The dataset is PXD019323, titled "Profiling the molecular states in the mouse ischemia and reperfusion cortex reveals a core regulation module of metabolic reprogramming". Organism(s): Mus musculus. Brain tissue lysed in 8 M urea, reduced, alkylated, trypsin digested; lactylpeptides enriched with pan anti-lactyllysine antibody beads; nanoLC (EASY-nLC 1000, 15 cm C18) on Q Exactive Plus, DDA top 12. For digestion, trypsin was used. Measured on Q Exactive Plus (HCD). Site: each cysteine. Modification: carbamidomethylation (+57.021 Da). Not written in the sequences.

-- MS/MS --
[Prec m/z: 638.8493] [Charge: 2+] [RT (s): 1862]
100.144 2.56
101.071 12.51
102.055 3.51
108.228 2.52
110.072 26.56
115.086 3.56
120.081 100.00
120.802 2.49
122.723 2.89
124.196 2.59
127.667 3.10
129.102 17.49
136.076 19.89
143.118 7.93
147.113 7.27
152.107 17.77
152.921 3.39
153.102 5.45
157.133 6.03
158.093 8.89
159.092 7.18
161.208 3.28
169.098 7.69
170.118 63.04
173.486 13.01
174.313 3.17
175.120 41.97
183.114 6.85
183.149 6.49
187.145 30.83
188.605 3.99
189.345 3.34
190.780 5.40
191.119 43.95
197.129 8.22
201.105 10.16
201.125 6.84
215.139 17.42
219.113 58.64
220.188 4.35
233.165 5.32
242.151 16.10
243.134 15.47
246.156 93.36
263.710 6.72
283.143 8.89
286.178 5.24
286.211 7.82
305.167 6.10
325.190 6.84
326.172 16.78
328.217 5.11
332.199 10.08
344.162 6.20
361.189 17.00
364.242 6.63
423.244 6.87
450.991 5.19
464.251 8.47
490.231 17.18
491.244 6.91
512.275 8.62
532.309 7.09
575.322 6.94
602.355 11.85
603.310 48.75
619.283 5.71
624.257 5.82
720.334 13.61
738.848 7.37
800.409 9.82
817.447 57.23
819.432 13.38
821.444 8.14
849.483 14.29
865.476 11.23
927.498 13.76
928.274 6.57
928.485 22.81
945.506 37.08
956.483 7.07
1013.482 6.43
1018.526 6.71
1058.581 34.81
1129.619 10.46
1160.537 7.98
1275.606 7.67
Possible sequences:
* FALQK[+86.0368]LEDAR: 90%
Mods: hydroxyisobutyrylation on K5
Formula: C57H93N15O18
Monoisotopic mass: 1275.6823 Da
Precursor error: +1.4 ppm
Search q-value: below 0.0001
From protein: RNA polymerase II-associated protein 3 (Rpap3, Q9D706)
Protein's organism: Mus musculus
Neutral mass: 1275.684 Da
Residues whose order the peaks leave open: none
Ion assignments:
101.071 immonium Q
102.055 immonium E
120.081 immonium F
158.093 y1-NH3
175.120 y1
191.119 a2
201.105 b2-H2O
215.139 int(LE-CO)
219.113 b2
242.151 int(LQ)
243.134 int(LE)
246.156 y2
332.199 b3
344.162 y3-NH3
361.189 y3
464.251 y7-H2O++
490.231 y4
603.310 y5
800.409 y6-NH3
817.447 y6
927.498 y7-H2O
928.485 y7-NH3
945.506 y7
1058.581 y8
1129.619 y9